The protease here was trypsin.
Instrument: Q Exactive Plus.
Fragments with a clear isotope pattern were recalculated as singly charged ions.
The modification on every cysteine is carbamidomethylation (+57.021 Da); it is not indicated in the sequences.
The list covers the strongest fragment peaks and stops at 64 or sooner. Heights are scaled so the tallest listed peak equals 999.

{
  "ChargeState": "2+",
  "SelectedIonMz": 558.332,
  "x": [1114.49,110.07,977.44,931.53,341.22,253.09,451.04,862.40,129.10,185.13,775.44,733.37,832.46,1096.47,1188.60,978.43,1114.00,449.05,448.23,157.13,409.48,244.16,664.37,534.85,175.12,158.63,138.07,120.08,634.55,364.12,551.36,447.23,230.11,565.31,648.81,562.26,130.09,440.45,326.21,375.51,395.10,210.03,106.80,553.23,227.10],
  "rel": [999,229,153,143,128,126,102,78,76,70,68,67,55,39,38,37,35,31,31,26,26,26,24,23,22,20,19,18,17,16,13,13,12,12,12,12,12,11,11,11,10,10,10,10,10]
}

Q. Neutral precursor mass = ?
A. In daltons, 1114.649, from (m/z − 1.00728) × 2.

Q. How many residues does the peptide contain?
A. 11 amino acid residues.

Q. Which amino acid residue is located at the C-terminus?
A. Lysine, i.e. K.

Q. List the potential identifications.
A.
- LAVGSHPLPPK [99%]

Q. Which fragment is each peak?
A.
| m/z | ion |
|---|---|
| 110.07 | immonium H |
| 931.53 | y9 |
| 341.22 | b4 |
| 129.10 | y1-H2O |
| 185.13 | b2 |
| 775.44 | b8 |
| 832.46 | y8 |
| 157.13 | a2 |
| 244.16 | y2 |
| 551.36 | y5 |
| 565.31 | b6 |
| 130.09 | y1-NH3 |

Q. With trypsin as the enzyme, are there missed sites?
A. None.

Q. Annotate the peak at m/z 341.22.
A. m/z 341.22 is due to b4, that is, the first 4 residues (LAVG), charge 1+.

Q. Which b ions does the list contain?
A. b2, b4, b6 and b8.